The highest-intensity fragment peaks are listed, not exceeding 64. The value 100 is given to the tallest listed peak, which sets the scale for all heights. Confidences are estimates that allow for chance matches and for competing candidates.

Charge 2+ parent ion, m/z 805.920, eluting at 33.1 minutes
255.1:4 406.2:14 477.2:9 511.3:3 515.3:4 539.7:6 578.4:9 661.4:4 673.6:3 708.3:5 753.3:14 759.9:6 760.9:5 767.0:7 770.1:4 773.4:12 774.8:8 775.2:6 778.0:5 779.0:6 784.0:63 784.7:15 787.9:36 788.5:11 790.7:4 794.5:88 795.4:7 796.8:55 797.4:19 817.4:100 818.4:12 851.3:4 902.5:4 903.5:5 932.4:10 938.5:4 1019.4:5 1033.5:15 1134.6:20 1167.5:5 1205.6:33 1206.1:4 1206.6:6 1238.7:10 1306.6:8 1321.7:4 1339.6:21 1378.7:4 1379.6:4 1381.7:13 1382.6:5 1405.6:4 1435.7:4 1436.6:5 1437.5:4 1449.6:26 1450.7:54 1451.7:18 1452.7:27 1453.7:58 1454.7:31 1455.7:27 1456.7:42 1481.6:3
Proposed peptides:
#1 [+304.2071]-TATTDGSTGAATPR - firm, 99%
Elemental formula: C59[13C]7H112N18[15N]2O26
Explained intensity: 43%
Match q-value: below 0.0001
Source protein: Squalene--hopene cyclase (KY5_7137, A0A291QL30)
Position in protein: 2-15
Taxon: Streptomyces formicae
Measured neutral mass: 1609.825 Da
Peak identities:
255.1	y2-17
406.2	b1
477.2	b2
515.3	y5
578.4	b3
661.4	b4-18
794.5	b5
795.4	b5 iso1
796.8	precursor-18^2
817.4	y9
818.4	y9 iso1
851.3	b6
932.4	y10
938.5	b7
1033.5	y11
1134.6	y12
1167.5	b10
1205.6	y13
1238.7	b11
1321.7	b12-18
1339.6	b12
1436.6	b13
1437.5	b13 iso1

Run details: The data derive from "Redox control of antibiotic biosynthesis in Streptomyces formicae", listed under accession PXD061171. organism=Streptomyces formicae. Conditions of this sample: material: whole-cell biomass; medium: SFM agar; time: 5 days growth. The peptides result from digestion with trypsin. MS instrument: Orbitrap Eclipse | fragmentation: CID. Fragment masses are of low resolution, good to about 0.5 m/z.